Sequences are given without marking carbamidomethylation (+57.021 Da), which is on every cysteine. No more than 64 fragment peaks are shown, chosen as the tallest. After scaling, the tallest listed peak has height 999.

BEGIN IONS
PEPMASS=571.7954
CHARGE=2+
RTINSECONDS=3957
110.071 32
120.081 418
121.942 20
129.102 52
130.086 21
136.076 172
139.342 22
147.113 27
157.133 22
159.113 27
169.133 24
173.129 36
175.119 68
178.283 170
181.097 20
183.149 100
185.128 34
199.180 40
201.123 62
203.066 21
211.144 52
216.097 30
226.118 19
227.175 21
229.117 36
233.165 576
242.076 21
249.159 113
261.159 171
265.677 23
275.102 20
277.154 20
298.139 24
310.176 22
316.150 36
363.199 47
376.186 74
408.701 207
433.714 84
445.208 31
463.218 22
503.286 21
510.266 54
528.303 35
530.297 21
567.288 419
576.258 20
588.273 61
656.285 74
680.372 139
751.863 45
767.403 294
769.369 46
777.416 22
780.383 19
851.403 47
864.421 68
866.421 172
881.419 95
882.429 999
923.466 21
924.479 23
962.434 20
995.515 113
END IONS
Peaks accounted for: y1 175.119, y3 363.199, y4 510.266, y5 567.288, y6 680.372, y7 767.403, y8 882.429, y9 995.515, b2 261.159, b3 376.186, b4 463.218, y8-H2O 864.421, b4-H2O 445.208, a2 233.165, int(SL-CO) 173.129, int(SL) 201.123, int(DS) 203.066, int(LD) 229.117, int(LDS-H2O) 298.139, int(LDS) 316.150, immonium F 120.081
Possible sequences:
  FLDSLGFSTR, probability 99%
Modified residues: none | Chemical formula: C52H79N13O16 | Error: -0.5 ppm | Protein: Thymidylate synthase (TYMS, P04818) | Measured neutral mass: 1141.576 Da | Termini: one end was not made by the enzyme | Residues whose order the peaks leave open: S8-T9

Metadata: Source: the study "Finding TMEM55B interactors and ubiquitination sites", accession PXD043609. Taxon: Homo sapiens. Recorded for this sample: strain: U2OS; material: cells; genotype: overexpression of TMEM55B-GFP; extract: GFP immunoprecipitation, gel bands. Peptides were produced with trypsin as the protease. Fragmentation by HCD; spectra measured on Orbitrap Fusion Lumos.